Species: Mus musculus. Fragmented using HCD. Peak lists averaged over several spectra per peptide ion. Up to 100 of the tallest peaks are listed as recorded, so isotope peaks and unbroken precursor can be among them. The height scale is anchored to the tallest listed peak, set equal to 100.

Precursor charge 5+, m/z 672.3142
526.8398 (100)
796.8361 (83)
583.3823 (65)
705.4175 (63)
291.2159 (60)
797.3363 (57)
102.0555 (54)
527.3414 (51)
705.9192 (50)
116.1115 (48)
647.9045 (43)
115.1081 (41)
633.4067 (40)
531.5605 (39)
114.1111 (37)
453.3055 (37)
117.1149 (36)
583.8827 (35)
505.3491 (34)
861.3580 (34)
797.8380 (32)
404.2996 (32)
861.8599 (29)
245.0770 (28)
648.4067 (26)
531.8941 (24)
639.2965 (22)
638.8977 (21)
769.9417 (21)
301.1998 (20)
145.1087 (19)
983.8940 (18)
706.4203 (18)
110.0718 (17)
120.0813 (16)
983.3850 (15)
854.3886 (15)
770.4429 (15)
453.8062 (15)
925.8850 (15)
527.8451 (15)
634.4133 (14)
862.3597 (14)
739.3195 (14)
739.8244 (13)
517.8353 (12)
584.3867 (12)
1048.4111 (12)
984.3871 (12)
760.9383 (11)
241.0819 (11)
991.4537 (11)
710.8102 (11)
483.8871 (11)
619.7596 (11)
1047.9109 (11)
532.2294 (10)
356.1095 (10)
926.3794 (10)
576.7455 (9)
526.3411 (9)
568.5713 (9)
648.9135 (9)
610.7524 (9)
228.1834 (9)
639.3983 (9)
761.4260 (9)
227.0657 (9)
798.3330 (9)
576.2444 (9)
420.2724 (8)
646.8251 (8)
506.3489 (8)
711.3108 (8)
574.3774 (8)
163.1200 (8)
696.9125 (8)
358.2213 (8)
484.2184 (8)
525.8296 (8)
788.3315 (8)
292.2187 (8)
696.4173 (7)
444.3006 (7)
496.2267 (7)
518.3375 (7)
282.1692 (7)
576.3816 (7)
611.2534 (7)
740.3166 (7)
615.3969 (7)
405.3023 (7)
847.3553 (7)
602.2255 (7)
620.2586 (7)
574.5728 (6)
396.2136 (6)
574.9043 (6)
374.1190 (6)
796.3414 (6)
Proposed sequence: [+144.1021]-HNQDSQHC[+57.0215]S[+79.9663]LSGDEEDELFK[+144.1021]GATLK[+144.1021]
Confidence: tentative
Alternative assignments: [+144.1021]-HNQDSQHC[+57.0215]SLS[+79.9663]GDEEDELFK[+144.1021]GATLK[+144.1021] (tentative)
The doubt is over which residue is modified.
Protein match: FK506-binding protein 15 (Fkbp15, Q6P9Q6); Protein positions: 1149-1173
Fragment matches for the leading candidate:
| m/z | ion |
|---|---|
| 291.2159 | y1 |
| 404.2996 | y2 |
| 505.3491 | y3 |
| 576.3816 | y4 |
| 633.4067 | y5 |
| 453.3055 | y6++ |
| 526.8398 | y7++ |
| 583.3823 | y8++ |
| 647.9045 | y9++ |
| 705.4175 | y10++ |
| 769.9417 | y11++ |
| 282.1692 | b1 |
| 396.2136 | b2 |
| 639.2965 | b4 |
| 854.3886 | b6 |
| 991.4537 | b7 |
| 496.2267 | b7++ |
| 576.2444 | b8++ |
| 615.3969 | y5-H2O |
| 444.3006 | y6-H2O++ |
| 517.8353 | y7-H2O++ |
| 574.3774 | y8-H2O++ |
| 638.8977 | y9-H2O++ |
| 696.4173 | y10-H2O++ |
| 696.9125 | y10-NH3++ |
| 760.9383 | y11-H2O++ |
| 761.4260 | y11-NH3++ |
| 610.7524 | b9-H3PO4++ |
| 710.8102 | b11-H3PO4++ |
| 739.3195 | b12-H3PO4++ |
| 796.8361 | b13-H3PO4++ |
| 861.3580 | b14-H3PO4++ |
| 925.8850 | b15-H3PO4++ |
| 983.3850 | b16-H3PO4++ |
| 1047.9109 | b17-H3PO4++ |
| 227.0657 | DE-H2O internal |
| 245.0770 | DE internal |
| 356.1095 | DEE-H2O internal |
| 374.1190 | DEE internal |
| 420.2724 | FK[+144.1021] internal |
| 102.0555 | imm. E |
| 110.0718 | imm. H |
| 120.0813 | imm. F |
| 145.1087 | tag ion |
| 114.1111 | reporter ion |
| 115.1081 | reporter ion |
| 116.1115 | reporter ion |
| 117.1149 | reporter ion |
| 292.2187 | y1 isotope |
| 405.3023 | y2 isotope |
| 453.8062 | y6++ isotope |
| 506.3489 | y3 isotope |
| 518.3375 | y7-H2O++ isotope |
| 527.3414 | y7++ isotope |
| 527.8451 | y7++ 2nd isotope |
| 576.7455 | b8++ isotope |
| 583.8827 | y8++ isotope |
| 584.3867 | y8++ 2nd isotope |
| 611.2534 | b9-H3PO4++ isotope |
| 634.4133 | y5 isotope |
| 639.3983 | y9-H2O++ isotope |
| 648.4067 | y9++ isotope |
| 648.9135 | y9++ 2nd isotope |
| 705.9192 | y10++ isotope |
| 706.4203 | y10++ 2nd isotope |
| 711.3108 | b11-H3PO4++ isotope |
| 739.8244 | b12-H3PO4++ isotope |
| 740.3166 | b12-H3PO4++ 2nd isotope |
| 770.4429 | y11++ isotope |
| 797.3363 | b13-H3PO4++ isotope |
| 797.8380 | b13-H3PO4++ 2nd isotope |
| 798.3330 | b13-H3PO4++ 3rd isotope |
| 861.8599 | b14-H3PO4++ isotope |
| 862.3597 | b14-H3PO4++ 2nd isotope |
| 926.3794 | b15-H3PO4++ isotope |
| 983.8940 | b16-H3PO4++ isotope |
| 984.3871 | b16-H3PO4++ 2nd isotope |
| 1048.4111 | b17-H3PO4++ isotope |